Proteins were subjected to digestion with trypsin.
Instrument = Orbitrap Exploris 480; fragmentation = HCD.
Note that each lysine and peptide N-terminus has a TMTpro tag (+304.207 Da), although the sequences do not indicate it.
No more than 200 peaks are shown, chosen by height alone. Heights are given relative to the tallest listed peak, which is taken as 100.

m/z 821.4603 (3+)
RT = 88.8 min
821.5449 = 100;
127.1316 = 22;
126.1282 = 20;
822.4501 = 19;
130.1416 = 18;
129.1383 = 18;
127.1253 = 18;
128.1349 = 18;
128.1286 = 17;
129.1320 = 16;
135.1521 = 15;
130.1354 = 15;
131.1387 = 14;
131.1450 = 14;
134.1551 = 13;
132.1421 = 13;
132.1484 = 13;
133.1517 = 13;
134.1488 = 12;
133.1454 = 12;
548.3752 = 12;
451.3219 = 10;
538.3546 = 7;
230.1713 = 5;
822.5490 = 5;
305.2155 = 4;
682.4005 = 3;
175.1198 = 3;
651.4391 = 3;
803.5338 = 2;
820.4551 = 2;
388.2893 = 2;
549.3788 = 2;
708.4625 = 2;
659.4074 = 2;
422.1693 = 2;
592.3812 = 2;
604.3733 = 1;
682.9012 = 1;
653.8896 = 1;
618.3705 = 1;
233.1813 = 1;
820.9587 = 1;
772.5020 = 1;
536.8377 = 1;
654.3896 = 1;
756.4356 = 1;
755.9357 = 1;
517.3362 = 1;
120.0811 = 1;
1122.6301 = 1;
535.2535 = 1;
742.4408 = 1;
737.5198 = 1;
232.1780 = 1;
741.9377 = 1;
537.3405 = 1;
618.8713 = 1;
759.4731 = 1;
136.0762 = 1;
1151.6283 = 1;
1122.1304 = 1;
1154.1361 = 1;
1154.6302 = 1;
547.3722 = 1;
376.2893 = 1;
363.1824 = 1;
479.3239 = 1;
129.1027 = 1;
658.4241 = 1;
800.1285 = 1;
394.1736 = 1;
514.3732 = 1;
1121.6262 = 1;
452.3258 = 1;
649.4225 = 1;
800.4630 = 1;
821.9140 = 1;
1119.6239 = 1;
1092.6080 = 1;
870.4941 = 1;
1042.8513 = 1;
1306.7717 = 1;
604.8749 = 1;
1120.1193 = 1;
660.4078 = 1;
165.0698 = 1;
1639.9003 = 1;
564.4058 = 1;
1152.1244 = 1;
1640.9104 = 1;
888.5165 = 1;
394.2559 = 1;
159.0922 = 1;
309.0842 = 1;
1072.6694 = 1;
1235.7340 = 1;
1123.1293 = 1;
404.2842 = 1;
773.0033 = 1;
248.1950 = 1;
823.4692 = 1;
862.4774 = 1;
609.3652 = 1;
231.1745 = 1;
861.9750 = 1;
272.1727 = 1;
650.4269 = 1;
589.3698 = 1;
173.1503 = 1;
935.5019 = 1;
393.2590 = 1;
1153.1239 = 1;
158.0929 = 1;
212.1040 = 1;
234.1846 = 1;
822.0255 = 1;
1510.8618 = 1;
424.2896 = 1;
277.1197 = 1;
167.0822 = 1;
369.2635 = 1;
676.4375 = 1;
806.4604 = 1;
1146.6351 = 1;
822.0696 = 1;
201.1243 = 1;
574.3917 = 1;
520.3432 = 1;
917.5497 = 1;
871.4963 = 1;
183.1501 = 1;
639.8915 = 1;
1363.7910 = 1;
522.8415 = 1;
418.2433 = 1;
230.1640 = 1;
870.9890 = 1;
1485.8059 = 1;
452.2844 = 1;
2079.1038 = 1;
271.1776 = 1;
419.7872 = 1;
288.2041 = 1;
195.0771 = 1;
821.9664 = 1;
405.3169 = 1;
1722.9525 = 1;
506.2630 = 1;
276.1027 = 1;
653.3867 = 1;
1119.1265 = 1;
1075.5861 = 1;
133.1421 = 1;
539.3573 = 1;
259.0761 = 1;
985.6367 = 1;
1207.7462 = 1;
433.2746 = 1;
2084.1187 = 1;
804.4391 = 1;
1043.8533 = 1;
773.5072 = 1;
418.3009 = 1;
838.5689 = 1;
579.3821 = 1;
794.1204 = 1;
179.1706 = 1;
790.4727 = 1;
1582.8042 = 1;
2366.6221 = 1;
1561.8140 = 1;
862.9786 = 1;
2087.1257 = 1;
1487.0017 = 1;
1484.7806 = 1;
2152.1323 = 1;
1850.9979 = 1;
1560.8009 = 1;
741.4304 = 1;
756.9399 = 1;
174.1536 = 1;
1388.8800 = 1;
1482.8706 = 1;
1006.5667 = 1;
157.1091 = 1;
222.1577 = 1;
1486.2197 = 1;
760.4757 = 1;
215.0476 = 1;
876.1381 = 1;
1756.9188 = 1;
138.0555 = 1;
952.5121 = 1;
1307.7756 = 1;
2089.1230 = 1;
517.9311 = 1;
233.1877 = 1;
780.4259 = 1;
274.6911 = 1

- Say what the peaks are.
  immonium F 120.08 | reporter ion 126.13 | reporter ion 127.13 | reporter ion 127.13 | reporter ion 128.13 | reporter ion 128.13 | reporter ion 129.13 | reporter ion 129.14 | reporter ion 130.14 | reporter ion 130.14 | reporter ion 131.14 | reporter ion 131.15 | reporter ion 132.14 | reporter ion 132.15 | reporter ion 133.14 | reporter ion 133.15 | reporter ion 133.15 | reporter ion 134.15 | reporter ion 134.16 | reporter ion 135.15 | immonium Y 136.08 | y2^2 274.69 | intact tag 305.22 | b1^2 369.26 | b2^2 419.79 | y1 451.32 | y1+i 452.33 | b4^2 536.84 | b4^2+i 537.34 | y2 548.38 | y2+i 549.38 | b5-18^2 609.37 | b5^2 618.37 | b5^2+i 618.87 | b6^2 653.89 | b6^2+i 654.39 | y3-18 658.42 | y3-17 659.41 | y3-17+i 660.41 | y3 676.44 | b7^2 682.40 | b7^2+i 682.90 | b1 737.52 | b8^2 755.94 | b8^2+i 756.44 | b8^2+2i 756.94 | y4-64 759.47 | y4-64+i 760.48 | p-64^3 800.13 | p-64^3+i 800.46 | y4 823.47 | b2 838.57 | y5-64 888.52 | y5 952.51 | b3 985.64 | b4 1072.67 | y7-64 1092.61 | a5 1207.75 | b5 1235.73 | b6 1306.77 | b6+i 1307.78 | b7 1363.79 | a8 1482.87 | b8 1510.86 | y11-64 1560.80 | y11-64+i 1561.81 | b9 1639.90 | b9+i 1640.91 | b10-64 1722.95 | b11-64 1851.00

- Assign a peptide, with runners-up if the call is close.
  1) KTFSYAGFEM(+15.99)QPK [0.99]

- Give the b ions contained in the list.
  b1, b2, b3, b4, b5, b6, b7, b8 and b9.

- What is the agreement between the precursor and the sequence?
  Expected m/z 821.4572; deviation +3.8 ppm.

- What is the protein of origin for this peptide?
  T-complex protein 1 subunit eta (Cct7, P80313), residues 218 to 230.